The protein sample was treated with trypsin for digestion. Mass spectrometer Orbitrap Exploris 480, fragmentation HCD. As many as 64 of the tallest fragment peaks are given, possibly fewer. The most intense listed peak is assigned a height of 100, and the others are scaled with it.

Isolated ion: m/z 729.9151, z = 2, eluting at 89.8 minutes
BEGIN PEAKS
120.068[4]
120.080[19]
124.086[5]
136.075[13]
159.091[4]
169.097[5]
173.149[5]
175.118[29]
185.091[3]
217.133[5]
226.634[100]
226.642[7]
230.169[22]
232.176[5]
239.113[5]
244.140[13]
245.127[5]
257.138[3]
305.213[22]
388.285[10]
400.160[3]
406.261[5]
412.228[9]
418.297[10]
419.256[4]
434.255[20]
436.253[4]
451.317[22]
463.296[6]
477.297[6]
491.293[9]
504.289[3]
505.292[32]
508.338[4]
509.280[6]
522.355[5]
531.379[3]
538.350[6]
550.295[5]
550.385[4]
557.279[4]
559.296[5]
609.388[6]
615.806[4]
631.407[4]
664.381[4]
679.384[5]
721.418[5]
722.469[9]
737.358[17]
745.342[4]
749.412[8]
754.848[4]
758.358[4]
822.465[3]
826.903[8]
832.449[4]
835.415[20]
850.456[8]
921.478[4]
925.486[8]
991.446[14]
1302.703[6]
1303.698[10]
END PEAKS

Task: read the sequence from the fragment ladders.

Precursor record: m/z 729.9151 | charge 2+ | neutral mass 1457.816 Da.

With water plus a proton (19.018) as the starting point, the y ladder from the C-terminus reads:
y1 451.317: +432.299 = K(+304.21)
y2 538.350: +87.033 = S
y3 609.388: +71.038 = A
y4 722.469: +113.081 = L/I
MH+ minus the last y ion: 736.35 = a stretch of undetermined residues

Reading from the N-terminal end, the b series starts at a proton (1.007):
b1 491.293: +490.286 = W with the terminal +304.21
b3 737.358: +246.065 = possibly D + M
b4 850.456: +113.098 = L/I
b5 921.478: +71.022 = A
How far from the last b ion to MH+ minus water? 519.33 = possibly K(+304.21) + S

Together the steps give (tmtpro)-W{246.065}LASK(tmtpro), with each open stretch written as its mass. L is written for L/I.

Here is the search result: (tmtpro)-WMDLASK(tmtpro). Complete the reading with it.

MD accounts for the 246.065 gap (calc. 246.067).
Its calculated mass is 1457.820 Da, and the precursor gives 1457.816.

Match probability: 0.99
Peaks accounted for: y1 451.317, y2 538.350, y3 609.388, y4 722.469, y5++ 419.256, b1 491.293, b3 737.358, b4 850.456, b5 921.478, a1 463.296, immonium W 159.091, whole tag 305.213